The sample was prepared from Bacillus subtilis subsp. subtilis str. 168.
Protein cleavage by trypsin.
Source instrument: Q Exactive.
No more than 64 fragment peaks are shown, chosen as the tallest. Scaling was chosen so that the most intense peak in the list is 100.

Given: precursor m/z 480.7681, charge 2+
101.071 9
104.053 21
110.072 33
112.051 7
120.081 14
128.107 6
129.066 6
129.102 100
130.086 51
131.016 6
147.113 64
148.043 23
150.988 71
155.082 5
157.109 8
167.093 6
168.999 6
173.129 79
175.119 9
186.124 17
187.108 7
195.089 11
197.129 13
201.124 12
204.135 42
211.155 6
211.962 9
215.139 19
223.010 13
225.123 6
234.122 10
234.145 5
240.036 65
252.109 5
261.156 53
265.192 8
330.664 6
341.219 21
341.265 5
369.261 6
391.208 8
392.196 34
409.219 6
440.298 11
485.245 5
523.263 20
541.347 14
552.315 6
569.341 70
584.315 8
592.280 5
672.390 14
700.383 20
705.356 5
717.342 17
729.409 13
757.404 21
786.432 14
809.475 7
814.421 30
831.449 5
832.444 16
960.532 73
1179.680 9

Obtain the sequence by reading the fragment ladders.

Precursor neutral mass is 959.522 Da (m/z 480.7681, charge state 2+).

With water plus a proton (19.018) as the starting point, the y ladder from the C-terminus reads:
y1 147.113: +128.095 = K
y2 204.135: +57.022 = G
y3 261.156: +57.021 = G
y4 392.196: +131.040 = M
y6 592.280: +200.084 = a gap that could be A + E
y7 705.356: +113.076 = L/I
Remaining mass between the last y ion and MH+: 255.17 = a gap that could be R + V

b ladder, read from the N-terminal end, beginning with a proton (1.007):
b 369.261: +368.254 = a stretch that the mass alone does not identify
b 440.298: +71.037 = A
b 569.341: +129.043 = E
b 700.383: +131.042 = M
b 757.404: +57.021 = G
b 814.421: +57.017 = G
From the final b ion to the whole peptide (MH+ minus water): 128.10 = K

So far the sequence reads [gap 255.17]LAEMGGK, with masses in place of the unread parts. Any L could be I.

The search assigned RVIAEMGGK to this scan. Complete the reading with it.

- RV: calculated 255.170, observed 255.17
Calculated mass 959.522 Da; observed 959.522 Da.

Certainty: 0.99
Fragment ions: 129.102 = y1-H2O, 960.532 = precursor, 569.341 = b5, 147.113 = y1, 261.156 = y3, 130.086 = y1-NH3, 204.135 = y2, 392.196 = y4, 814.421 = b8, 104.053 = imm(M), 757.404 = b7, 700.383 = b6, 186.124 = y2-H2O, 541.347 = a5, 672.390 = a6, 786.432 = a8, 729.409 = a7, 440.298 = b4, 187.108 = y2-NH3, 369.261 = b3, 552.315 = b5-NH3, 341.265 = a3, 592.280 = y6, 705.356 = y7